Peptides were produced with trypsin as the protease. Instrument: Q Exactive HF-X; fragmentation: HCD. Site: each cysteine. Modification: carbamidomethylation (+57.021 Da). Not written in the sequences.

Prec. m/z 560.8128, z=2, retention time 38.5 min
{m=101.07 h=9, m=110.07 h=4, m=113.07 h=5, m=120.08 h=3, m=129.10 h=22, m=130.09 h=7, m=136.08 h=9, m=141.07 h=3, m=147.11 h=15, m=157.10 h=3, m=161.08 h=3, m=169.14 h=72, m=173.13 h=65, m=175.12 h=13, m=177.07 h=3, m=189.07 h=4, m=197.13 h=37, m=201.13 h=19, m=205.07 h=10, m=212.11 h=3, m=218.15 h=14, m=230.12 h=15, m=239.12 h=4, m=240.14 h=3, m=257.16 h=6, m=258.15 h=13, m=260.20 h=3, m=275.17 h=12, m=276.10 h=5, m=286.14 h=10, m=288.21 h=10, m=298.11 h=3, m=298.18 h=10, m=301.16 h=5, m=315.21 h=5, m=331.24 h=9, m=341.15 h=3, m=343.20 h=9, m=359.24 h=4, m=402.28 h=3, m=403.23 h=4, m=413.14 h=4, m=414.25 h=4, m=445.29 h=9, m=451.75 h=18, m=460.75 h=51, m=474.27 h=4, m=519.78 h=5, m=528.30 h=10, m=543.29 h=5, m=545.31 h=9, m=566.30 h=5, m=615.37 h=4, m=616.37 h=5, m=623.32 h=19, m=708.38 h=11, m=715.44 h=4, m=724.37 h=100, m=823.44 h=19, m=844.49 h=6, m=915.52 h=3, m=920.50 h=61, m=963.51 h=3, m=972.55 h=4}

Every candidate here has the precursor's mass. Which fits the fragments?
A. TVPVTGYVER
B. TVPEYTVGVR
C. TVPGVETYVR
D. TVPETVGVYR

Candidate A: TVPVTGYVER.

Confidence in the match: 99%
Assigned peaks: Imm-Y (136.08), int VP-28 (169.14), a2 (173.13), y1 (175.12), int VP (197.13), b2 (201.13), int VTG-18 (240.14), int VTG (258.15), b3 (298.18), y3 (403.23), y8-18^2 (451.75), y8^2 (460.75), y4 (566.30), y5 (623.32), y6 (724.37), y7 (823.44), y8 (920.50)